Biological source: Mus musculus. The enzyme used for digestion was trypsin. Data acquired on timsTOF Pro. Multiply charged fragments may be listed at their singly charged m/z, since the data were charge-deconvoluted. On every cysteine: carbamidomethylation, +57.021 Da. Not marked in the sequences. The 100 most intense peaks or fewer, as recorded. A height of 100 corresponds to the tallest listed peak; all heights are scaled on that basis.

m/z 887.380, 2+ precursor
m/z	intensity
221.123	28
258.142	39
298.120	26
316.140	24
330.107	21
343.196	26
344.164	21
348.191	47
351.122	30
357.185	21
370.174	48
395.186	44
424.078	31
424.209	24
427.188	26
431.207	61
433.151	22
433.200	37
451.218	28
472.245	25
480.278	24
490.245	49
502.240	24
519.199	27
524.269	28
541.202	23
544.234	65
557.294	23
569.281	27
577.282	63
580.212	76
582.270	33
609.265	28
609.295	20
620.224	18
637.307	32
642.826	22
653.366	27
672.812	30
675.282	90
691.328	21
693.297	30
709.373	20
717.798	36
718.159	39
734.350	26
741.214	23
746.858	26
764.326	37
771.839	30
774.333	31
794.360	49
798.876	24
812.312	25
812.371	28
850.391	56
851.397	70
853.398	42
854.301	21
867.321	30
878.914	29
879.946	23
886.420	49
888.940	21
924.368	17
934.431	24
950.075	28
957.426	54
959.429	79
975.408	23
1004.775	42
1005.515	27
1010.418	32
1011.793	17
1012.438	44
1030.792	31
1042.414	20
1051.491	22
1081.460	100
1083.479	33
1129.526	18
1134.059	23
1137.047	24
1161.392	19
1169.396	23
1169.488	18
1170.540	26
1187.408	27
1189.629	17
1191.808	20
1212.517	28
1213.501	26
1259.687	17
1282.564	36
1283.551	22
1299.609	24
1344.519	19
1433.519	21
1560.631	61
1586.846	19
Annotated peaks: y4+ (490.245) | y5+ (577.282) | y7+ (850.391) | y8+ (1010.418) | y9+ (1081.460) | y10+ (1212.517) | b4+ (431.207) | b6+ (693.297) | b7+ (764.326) | b8+ (924.368) | y4-H2O+ (472.245) | b5-H2O+ (544.234) | b6-H2O+ (675.282)
Call: TLESMMACCLSDEVK
ID confidence: almost certain, 99%
Elemental formula: C70H120N18O27S4
Theoretical neutral mass: 1772.7453 Da
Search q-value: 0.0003
Species: Mus musculus
Measured neutral mass: 1772.745 Da